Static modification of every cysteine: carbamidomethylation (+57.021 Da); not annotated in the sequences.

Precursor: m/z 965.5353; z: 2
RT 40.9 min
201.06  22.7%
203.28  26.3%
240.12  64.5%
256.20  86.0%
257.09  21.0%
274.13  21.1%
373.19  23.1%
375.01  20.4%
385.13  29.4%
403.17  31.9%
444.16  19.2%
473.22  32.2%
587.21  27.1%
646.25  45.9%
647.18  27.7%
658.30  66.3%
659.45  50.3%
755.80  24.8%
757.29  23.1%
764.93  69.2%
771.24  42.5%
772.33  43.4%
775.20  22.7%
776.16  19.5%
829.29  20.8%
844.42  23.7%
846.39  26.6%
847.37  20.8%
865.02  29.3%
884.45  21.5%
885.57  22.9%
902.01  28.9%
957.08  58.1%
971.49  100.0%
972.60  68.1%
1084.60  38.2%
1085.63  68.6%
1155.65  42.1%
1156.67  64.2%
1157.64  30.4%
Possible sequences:
1. TTAEKDEALSLIANGLRK: 99%
Mods: none | Elemental formula: C82H144N24O29 | Monoisotopic mass: 1929.0531 Da | Precursor error: +1.5 ppm | Matched intensity: 49% | Cleavages seen: 11 of 17 | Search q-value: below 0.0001 | Species: Bacillus subtilis | Residues whose order the peaks leave open: T1-A3, K5-D6, G15-K18
Fragment annotation: 274.13 b3, 375.01 a4, 385.13 b4-H2O, 403.17 b4, 473.22 y4, 587.21 y5, 646.25 b6, 658.30 y6, 757.29 b7-H2O, 764.93 y14 2+, 771.24 y7, 775.20 b7, 829.29 b8-NH3, 846.39 b8, 884.45 y8, 971.49 y9, 972.60 y9 isotope, 1084.60 y10, 1155.65 y11

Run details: Species: Bacillus subtilis subsp. subtilis NCIB 3610 = ATCC 6051 = DSM 10. Experimental condition: strain: NCIB 3610; material: pellicle biofilm cells; time: 32 h. Proteolysis: trypsin. Fragmentation = HCD. Low-resolution MS/MS; allow 0.5 m/z on fragment masses.